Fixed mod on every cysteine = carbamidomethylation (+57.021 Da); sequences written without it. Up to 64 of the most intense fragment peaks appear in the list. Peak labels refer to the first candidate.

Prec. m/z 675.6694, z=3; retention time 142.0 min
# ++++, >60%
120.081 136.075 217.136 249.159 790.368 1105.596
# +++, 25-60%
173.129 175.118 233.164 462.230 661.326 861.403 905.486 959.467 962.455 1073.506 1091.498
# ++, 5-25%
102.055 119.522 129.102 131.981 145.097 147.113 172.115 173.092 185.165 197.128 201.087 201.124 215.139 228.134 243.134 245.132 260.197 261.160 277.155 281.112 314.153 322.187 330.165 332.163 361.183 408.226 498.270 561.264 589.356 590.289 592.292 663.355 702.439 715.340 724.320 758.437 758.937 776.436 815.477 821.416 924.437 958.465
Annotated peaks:
- E immonium, 102.055
- F immonium, 120.081
- TA-CO internal, 145.097
- TA internal, 173.092
- y(1), 175.118
- AE internal, 201.087
- IE-CO internal, 215.139
- VQ internal, 228.134
- a(2), 233.164
- IE internal, 243.134
- b(2), 261.160
- y(3), 361.183
- b(3), 408.226
- y(4), 462.230
- y(5), 590.289
- y(6), 661.326
- y(7), 790.368
- b(7), 821.416
- y(8), 861.403
- y(9), 962.455
- y(10), 1091.498
Sequence: FLFVQDAIETAEAQTGER, probability 99%
Molecular formula: C89H137N23O31
Precursor error: +0.6 ppm
Backbone bonds with an ion: 12 of 17
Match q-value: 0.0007
Neutral mass: 2023.986 Da
Order not fixed by the main ion series: F1-L2, V4-A7, G16-E17

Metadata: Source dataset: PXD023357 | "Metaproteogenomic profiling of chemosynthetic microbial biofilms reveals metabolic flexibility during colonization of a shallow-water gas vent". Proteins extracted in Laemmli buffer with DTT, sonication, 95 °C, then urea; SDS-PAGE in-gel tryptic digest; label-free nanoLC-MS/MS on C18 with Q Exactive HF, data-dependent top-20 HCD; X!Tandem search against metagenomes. Sample conditions: organism: microbial mat metagenome (Epsilon- and Gammaproteobacteria); material: filamentous microbial biofilm; setting: shallow-water marine gas vent, about 3 m depth; extract: total protein, Laemmli buffer and urea, in-gel trypsin digest; method: label-free nanoLC-MS/MS, C18, Q Exactive HF, data-dependent acquisition. Proteins were proteolysed with trypsin.